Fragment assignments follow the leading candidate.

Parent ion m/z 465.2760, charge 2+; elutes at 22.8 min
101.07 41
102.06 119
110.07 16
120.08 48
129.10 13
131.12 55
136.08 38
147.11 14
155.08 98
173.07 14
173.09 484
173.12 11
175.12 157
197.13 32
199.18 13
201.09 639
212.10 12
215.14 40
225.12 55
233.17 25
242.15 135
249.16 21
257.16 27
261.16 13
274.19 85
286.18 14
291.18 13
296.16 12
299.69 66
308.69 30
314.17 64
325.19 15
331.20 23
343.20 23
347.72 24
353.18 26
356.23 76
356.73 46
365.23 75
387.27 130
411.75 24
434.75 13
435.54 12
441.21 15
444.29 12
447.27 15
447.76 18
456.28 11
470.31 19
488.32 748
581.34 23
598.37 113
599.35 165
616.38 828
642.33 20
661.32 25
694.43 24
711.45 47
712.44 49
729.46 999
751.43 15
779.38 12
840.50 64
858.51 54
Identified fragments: Q immonium at 101.07 | E immonium at 102.06 | a2 at 173.09 | y1 at 175.12 | internal TL-H2O at 197.13 | b2 at 201.09 | internal TL at 215.14 | internal LQ at 242.15 | y2-NH3 at 257.16 | y2 at 274.19 | a3 at 286.18 | b3-H2O at 296.16 | y5-H2O^2 at 299.69 | y5^2 at 308.69 | b3 at 314.17 | internal LQT-H2O at 325.19 | internal LQT at 343.20 | y6-H2O^2 at 356.23 | y6-NH3^2 at 356.73 | y6^2 at 365.23 | y3 at 387.27 | y4-H2O at 470.31 | y4 at 488.32 | y5-H2O at 598.37 | y5-NH3 at 599.35 | y5 at 616.38 | y6-H2O at 711.45 | y6-NH3 at 712.44 | y6 at 729.46 | y7-H2O at 840.50 | y7 at 858.51
Interpretation: AELQTLVR [99%]
Modifications: none
Formula: C40H72N12O13
Mass error: +3.5 ppm
Matched intensity: 87%
Backbone bonds with an ion: 7 of 7
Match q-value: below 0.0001
From protein: Zinc-dependent metalloprotease (Celly_0681, F0RBB3)
Position in protein: 788-795
Taxon: Cellulophaga lytica
Residues whose order the peaks leave open: none

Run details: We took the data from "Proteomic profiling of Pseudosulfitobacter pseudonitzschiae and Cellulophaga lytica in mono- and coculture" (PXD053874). The study's record names Cellulophaga lytica and Pseudosulfitobacter pseudonitzschiae. Experimental condition: material: cells from agar colonies; medium: RMAR agar (1.2% agar). Enzyme used for proteolysis: trypsin. Fragmentation: HCD; instrument: Orbitrap Exploris 480.